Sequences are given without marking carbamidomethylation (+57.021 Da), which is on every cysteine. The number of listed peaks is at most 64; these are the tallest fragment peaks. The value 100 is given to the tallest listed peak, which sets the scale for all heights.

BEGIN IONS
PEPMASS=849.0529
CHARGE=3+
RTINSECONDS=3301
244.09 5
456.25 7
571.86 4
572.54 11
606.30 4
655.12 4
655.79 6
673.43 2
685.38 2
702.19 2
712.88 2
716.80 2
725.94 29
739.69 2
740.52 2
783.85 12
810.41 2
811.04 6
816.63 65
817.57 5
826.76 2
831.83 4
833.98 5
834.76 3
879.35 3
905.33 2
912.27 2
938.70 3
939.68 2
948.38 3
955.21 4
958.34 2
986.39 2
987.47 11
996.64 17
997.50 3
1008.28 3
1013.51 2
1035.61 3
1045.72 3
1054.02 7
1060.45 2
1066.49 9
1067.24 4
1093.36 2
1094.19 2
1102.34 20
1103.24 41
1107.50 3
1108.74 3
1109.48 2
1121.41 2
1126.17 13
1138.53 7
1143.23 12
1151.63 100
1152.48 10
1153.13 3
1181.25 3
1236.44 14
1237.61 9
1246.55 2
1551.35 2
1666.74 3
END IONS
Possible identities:
1. T[Phospho]MIISPERLDPFADGGKT[Phospho]PDPK (prob. 60%)
2. TMIIS[Phospho]PERLDPFADGGKT[Phospho]PDPK (prob. 35%)
Too few site-determining ions to place the modification firmly.
Source protein: Splicing factor 3B subunit 1 (Sf3b1, Q99NB9)
Position in protein: 125-146
Protein's organism: Mus musculus
Measured neutral mass: 2544.137 Da
Fragment matches for the leading candidate: 1151.63 b20++; 816.63 precursor-H3PO4+++; 1102.34 b20-H3PO4++; 996.64 b18-H3PO4++; 1236.44 b10; 1237.61 b10 M+1; 456.25 y4; 1138.53 b10-H3PO4; 833.98 b14++; 244.09 y2; 606.30 y12-H3PO4++; 655.12 y12++; 1008.28 b8; 879.35 y8; 1666.74 b14; 712.88 y13++; 1094.19 b19++; 1121.41 b9

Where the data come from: The sample material stems from Mus musculus. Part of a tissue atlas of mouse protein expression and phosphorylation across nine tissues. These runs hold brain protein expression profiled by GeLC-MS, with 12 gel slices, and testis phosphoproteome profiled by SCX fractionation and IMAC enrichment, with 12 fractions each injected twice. Recorded for this sample: run type: fraction series; material: testis; extract: phosphopeptides, SCX-IMAC enrichment; fraction: 7. Enzyme: trypsin. MS2 spectra: CID, acquired on LTQ Orbitrap. MS2 resolution: low (0.5 m/z tolerance).